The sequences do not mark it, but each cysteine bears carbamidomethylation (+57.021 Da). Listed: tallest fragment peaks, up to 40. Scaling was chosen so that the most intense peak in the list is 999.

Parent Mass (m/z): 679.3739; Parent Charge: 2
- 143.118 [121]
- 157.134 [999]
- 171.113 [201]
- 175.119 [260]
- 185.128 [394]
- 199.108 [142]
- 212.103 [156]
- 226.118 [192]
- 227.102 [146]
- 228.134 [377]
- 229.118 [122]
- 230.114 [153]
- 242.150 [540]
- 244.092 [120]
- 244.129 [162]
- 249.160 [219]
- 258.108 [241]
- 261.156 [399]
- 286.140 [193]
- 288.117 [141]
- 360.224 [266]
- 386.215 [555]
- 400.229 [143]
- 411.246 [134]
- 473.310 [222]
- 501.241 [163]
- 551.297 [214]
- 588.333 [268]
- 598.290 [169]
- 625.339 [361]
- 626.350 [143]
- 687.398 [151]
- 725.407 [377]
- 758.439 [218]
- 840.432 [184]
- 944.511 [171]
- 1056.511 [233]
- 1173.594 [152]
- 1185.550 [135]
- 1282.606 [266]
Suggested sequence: AIGATGEAVDLVNK
How sure: 90%
Chemical formula: C58H100N16O21; Monoisotopic mass: 1356.7249 Da; Mass error: +6.1 ppm; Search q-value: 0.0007; Protein match: Catalase (MMYC01_205480, A0A175W3D3); Taxon: Madurella mycetomatis; Measured neutral mass: 1356.733 Da
Fragment ions: 261.156 = y2, 360.224 = y3, 473.310 = y4, 588.333 = y5, 687.398 = y6, 758.439 = y7, 944.511 = y9, 185.128 = b2, 242.150 = b3, 244.129 = y2-NH3, 157.134 = a2, 143.118 = internal IG-CO, 171.113 = internal IG, 212.103 = internal GAT-H2O, 229.118 = internal DL, 230.114 = internal GAT, 258.108 = internal GEA, 286.140 = internal AVD, 288.117 = internal TGE

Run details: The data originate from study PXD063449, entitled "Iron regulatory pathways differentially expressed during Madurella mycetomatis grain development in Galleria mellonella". The sample derives from Madurella mycetomatis. The sample: strain: MM55; material: mycelia; treatment: iron limitation; time: 7 days; medium: iron-deplete yeast nitrogen base with glucose and glutamine, pH 6.5; extract: SDS lysate, FASP tryptic digest. The proteins underwent trypsin digestion. Which instrument and fragmentation? Q Exactive and HCD.